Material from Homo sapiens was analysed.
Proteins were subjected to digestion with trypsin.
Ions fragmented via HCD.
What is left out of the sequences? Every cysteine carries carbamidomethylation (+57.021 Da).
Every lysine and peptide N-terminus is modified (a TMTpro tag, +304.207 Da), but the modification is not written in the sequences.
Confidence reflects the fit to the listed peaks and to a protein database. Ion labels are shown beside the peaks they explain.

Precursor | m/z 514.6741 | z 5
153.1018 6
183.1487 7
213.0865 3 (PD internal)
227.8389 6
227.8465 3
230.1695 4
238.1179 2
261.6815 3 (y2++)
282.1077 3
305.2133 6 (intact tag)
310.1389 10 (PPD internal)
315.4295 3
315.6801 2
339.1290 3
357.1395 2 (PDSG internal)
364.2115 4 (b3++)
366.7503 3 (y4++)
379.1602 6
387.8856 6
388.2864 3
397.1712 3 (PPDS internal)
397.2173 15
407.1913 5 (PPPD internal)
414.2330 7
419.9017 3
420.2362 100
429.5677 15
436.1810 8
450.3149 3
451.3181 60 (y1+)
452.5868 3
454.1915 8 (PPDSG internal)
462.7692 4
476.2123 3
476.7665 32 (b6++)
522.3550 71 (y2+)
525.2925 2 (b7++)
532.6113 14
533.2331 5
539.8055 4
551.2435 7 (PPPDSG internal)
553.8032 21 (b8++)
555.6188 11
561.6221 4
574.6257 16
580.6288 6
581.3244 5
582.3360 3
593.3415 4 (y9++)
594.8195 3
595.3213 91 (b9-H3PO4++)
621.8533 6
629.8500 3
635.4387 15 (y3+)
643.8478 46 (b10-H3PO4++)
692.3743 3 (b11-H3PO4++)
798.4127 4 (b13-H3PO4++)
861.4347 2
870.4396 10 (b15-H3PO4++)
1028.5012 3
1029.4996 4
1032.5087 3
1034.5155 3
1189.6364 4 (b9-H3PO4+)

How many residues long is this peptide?
19 amino acid residues.

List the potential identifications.
HERPAGPGT[+79.9663]PPPDSGPLAK
Confidence in the match: almost certain

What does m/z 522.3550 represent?
The peak at m/z 522.3550 is y2+: the last 2 residues (AK), charge 1+.

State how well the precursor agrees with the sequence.
The mass error is -0.2 ppm, as the calculated m/z is 514.6742.

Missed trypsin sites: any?
None present.

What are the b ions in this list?
b3, b6, b7 and b8.